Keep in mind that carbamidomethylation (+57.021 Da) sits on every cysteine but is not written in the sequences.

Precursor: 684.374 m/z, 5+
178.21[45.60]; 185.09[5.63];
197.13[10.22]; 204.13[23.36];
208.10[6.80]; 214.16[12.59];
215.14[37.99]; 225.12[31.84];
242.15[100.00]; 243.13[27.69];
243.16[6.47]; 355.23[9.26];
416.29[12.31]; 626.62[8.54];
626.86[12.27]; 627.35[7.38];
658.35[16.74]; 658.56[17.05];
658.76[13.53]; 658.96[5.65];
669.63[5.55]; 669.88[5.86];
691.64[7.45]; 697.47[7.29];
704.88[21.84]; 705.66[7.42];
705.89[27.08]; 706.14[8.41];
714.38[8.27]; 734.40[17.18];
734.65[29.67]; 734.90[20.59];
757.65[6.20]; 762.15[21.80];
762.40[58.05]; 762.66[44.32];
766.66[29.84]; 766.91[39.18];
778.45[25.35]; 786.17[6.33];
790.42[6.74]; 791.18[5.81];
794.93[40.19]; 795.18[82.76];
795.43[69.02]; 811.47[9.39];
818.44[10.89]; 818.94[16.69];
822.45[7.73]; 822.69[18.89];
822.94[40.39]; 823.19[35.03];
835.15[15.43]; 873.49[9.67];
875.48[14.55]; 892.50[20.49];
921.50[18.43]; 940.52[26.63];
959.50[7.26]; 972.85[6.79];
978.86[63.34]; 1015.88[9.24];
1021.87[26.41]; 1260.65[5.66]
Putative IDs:
- IQIEDGSGDAVLSRKVLLDGVQNPRPEDLVGK	near certain
Modified residues: none | Theoretical neutral mass: 3416.8263 Da | Bonds covered: 15 of 31 | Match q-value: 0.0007 | Measured neutral mass: 3416.834 Da
Assigned peaks: y2 = 204.13; a2 = 214.16; b2-17 = 225.12; b2 = 242.15; b3 = 355.23; y4 = 416.29; y13^2 = 704.88; y21^3 = 778.45; y22^3 = 811.47; y15^2 = 818.94; y23^3 = 835.15; y24^3 = 873.49; y16^2 = 875.48; y25^3 = 892.50; y26^3 = 921.50; y27^3 = 940.52; y28^3 = 978.86; y29^3 = 1021.87

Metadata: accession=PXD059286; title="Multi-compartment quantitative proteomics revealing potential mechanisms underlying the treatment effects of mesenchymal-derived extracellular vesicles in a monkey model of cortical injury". The sample was obtained from Macaca mulatta. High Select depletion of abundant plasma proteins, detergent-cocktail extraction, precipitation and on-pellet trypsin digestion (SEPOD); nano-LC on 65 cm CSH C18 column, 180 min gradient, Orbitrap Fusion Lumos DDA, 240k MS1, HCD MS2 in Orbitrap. The digestion used trypsin. Mass spectrometer Orbitrap Fusion Lumos, fragmentation HCD.